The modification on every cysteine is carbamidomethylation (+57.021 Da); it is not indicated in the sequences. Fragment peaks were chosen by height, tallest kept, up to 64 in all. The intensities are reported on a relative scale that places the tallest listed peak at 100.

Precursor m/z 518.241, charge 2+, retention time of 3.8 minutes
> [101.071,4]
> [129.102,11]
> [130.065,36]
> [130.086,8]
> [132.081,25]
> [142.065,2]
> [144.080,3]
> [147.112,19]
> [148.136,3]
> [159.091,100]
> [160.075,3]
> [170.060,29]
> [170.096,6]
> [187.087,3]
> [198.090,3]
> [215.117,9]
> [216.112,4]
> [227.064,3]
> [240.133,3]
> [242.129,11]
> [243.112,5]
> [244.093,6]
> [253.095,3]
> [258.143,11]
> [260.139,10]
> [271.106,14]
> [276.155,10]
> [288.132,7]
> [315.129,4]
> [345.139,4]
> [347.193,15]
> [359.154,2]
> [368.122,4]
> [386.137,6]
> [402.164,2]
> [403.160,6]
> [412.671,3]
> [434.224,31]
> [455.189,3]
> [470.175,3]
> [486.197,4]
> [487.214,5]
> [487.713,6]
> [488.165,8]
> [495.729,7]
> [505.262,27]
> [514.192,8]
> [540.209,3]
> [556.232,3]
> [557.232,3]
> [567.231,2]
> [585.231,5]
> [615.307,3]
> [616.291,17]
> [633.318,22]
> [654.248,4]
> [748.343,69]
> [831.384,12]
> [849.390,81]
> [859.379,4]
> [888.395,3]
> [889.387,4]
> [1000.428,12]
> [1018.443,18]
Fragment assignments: 101.071 -> imm Q, 129.102 -> y1-H2O, 130.086 -> y1-NH3, 147.112 -> y1, 159.091 -> imm W, 244.093 -> internal DQ, 258.143 -> y2-H2O, 260.139 -> a2, 276.155 -> y2, 288.132 -> b2, 315.129 -> internal DQA, 345.139 -> internal TDQ, 347.193 -> y3, 359.154 -> internal ASAE, 402.164 -> internal DQAS, 403.160 -> b3, 434.224 -> y4, 505.262 -> y5, 514.192 -> b4-NH3, 585.231 -> b5-NH3, 615.307 -> y6-H2O, 616.291 -> y6-NH3, 633.318 -> y6, 748.343 -> y7, 831.384 -> y8-H2O, 849.390 -> y8
Plausible peptides:
1. WTDQASAEK	99%
Mods: none; Share of listed intensity explained: 65%; Bonds covered: 8 of 8; Precursor neutral mass: 1034.467 Da; Order taken from the database: none

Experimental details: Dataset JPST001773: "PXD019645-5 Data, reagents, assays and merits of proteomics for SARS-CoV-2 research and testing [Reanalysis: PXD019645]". The digesting enzyme was trypsin. Acquisition was done on Orbitrap Fusion Lumos.